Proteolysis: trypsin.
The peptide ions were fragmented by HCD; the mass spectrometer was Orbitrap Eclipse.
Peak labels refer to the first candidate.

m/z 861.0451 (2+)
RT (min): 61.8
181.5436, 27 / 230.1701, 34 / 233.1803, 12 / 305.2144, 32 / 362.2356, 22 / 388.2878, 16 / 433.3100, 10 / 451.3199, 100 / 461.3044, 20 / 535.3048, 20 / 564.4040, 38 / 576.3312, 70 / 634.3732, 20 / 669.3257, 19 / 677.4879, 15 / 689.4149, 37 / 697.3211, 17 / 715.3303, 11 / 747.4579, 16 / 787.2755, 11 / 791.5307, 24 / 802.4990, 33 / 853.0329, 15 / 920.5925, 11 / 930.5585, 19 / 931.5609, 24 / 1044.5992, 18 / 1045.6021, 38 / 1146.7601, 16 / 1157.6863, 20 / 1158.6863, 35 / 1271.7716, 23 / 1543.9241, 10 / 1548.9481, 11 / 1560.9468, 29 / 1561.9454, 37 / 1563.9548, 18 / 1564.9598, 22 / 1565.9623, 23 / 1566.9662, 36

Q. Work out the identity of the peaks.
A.
451.3199  y1
564.4040  y2
677.4879  y3
791.5307  y4
362.2356  b1
461.3044  b2
576.3312  b3
689.4149  b4
802.4990  b5
930.5585  b6
1044.5992  b7
1157.6863  b8
433.3100  a2
305.2144  tag ion

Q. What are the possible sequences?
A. (tmtpro)-GVDLLQNLIK(tmtpro)
How sure: very high, 99%

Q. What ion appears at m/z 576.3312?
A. The peak at m/z 576.3312 is b3: the first 3 residues (GVD), charge 1+.

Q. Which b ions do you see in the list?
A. b1, b2, b3, b4, b5, b6, b7 and b8.

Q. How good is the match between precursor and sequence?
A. The error is +0.7 ppm, given a calculated m/z of 861.0445.